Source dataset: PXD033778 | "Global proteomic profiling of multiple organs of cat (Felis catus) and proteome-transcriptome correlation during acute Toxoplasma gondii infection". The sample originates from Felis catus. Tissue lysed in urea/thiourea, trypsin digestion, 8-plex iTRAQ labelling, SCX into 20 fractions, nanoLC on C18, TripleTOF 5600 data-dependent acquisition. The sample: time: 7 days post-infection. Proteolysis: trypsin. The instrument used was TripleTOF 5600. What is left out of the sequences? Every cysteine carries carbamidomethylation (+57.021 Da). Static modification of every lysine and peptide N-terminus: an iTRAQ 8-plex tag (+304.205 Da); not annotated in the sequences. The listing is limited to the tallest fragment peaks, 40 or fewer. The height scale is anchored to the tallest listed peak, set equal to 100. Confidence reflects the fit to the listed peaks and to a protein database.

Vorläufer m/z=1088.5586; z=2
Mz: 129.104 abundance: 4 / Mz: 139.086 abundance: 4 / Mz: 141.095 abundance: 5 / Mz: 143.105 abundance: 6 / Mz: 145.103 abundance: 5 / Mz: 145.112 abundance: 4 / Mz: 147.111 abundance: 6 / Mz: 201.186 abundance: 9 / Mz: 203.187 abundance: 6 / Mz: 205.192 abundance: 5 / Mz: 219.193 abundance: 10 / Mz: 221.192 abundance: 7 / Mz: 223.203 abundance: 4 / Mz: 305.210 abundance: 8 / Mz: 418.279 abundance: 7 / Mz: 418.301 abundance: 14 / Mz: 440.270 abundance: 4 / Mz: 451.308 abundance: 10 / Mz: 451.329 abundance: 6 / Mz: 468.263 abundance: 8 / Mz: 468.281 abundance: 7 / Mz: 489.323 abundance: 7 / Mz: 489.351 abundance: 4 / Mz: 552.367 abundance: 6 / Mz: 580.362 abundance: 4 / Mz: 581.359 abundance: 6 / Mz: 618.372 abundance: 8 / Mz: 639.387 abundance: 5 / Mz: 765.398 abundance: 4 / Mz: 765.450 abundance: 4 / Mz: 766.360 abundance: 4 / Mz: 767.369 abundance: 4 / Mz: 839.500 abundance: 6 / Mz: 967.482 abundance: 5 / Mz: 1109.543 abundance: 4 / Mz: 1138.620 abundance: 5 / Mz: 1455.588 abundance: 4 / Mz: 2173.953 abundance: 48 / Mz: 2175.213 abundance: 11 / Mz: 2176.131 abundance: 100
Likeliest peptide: LAEFSSQAAEEEEK, fairly confident, 90%
Elemental formula: C80[13C]14H150N22[15N]2O34
Mass error: -6.0 ppm
Bonds covered: 7 of 13
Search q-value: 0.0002
Source protein: Myosin heavy chain 14 (MYH14, A0ABI8A7B1)
Protein positions: 976-989
Species: Felis catus
Observed mass: 2175.103 Da
Order taken from the database: A2-E3, S5-Q7, E13-K14
Assignments:
b1	418.301
y2	580.362
b3	618.372
b4	765.450
y5	967.482
y7	1109.543
b8	1138.620
p	2176.131